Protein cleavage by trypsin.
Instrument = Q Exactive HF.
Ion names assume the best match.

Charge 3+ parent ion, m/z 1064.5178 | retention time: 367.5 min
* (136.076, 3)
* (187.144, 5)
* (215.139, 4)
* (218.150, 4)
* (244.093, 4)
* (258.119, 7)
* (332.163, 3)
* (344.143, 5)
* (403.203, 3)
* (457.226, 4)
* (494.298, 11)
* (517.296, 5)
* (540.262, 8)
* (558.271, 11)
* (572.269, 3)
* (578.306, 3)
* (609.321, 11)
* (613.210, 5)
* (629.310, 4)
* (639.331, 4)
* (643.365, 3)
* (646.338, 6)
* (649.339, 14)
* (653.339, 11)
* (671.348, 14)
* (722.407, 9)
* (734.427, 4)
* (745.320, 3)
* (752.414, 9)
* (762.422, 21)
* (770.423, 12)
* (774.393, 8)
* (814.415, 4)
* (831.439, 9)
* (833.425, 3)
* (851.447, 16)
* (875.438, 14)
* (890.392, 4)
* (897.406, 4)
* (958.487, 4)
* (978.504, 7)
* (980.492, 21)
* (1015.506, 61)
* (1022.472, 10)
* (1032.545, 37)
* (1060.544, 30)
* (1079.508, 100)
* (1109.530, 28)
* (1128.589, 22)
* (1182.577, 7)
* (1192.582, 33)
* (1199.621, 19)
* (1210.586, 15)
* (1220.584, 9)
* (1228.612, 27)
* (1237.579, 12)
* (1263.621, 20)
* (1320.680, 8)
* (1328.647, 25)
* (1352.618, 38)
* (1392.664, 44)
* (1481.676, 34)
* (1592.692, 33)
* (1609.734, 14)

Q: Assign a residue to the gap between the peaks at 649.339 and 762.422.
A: It works out to 113.083, which fits leucine or isoleucine (L/I) (residue mass 113.084).

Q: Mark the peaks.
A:
136.08  Y immonium
218.15  y2
332.16  int(ALM[+15.9949])
403.20  int(ALM[+15.9949]A)
494.30  y4
578.31  b5
609.32  y5
649.34  b6
722.41  y6
734.43  a7
762.42  b7
831.44  b8-H2O
833.43  y7-H2O
851.45  y7
980.49  y8
1060.54  b10-H2O
1109.53  y9
1220.58  y10-NH3
1237.58  y10
1320.68  b12
1352.62  y11
1481.68  y12
1592.69  y13-NH3
1609.73  y13

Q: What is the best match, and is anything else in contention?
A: FVALM[+15.9949]AISQTIEYVQEDQEEELDYIAK
Confidence: confident

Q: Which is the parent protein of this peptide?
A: HEAT repeat-containing protein (BN1205_026320, B6KJ39, Toxoplasma gondii), residues 464 to 490.

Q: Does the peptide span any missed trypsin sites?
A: There are none.